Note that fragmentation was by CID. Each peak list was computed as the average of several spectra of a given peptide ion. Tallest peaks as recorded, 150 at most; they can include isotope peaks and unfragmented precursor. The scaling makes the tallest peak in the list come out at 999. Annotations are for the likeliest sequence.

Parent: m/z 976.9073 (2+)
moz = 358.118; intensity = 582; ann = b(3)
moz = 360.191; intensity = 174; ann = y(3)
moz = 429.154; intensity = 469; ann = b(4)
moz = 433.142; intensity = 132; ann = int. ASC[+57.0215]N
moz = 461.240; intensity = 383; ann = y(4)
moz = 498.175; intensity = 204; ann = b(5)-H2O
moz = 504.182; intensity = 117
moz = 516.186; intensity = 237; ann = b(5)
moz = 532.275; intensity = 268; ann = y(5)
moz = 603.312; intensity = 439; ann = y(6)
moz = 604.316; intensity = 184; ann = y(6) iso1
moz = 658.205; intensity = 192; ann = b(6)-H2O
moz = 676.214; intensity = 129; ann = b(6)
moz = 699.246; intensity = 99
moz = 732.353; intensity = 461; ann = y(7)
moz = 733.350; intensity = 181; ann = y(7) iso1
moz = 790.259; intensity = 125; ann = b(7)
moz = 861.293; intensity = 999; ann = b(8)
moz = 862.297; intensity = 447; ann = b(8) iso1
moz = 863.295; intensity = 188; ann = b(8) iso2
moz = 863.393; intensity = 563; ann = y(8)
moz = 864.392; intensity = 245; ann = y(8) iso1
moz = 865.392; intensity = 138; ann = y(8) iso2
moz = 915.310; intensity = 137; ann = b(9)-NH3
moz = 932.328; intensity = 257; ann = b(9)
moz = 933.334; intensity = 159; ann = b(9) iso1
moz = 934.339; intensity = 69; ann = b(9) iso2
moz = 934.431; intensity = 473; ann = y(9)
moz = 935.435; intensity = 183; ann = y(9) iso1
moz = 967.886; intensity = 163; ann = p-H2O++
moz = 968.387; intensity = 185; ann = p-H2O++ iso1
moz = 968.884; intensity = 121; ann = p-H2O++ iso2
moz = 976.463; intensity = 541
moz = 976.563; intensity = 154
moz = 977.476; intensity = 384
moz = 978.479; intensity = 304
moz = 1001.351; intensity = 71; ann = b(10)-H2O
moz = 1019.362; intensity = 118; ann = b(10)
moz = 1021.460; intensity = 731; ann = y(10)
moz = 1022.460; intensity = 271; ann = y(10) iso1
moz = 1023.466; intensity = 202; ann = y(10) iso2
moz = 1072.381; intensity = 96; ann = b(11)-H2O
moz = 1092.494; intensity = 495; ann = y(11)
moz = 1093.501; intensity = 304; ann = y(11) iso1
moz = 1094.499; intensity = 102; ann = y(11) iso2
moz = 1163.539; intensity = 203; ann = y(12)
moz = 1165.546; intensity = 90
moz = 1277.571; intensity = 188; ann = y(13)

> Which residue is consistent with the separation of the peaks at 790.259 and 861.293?
Delta = 71.034; match: alanine (A) (residue mass 71.037).

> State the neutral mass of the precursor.
It is 1951.800 Da, since (m/z − 1.00728) × 2 gives that value.

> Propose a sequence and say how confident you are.
[+42.0106]-GEEASC[+57.0215]NAASAMEAATNAR
Confidence in the match: confident

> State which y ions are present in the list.
y3, y4, y5, y6, y7, y8, y9, y10, y11, y12 and y13.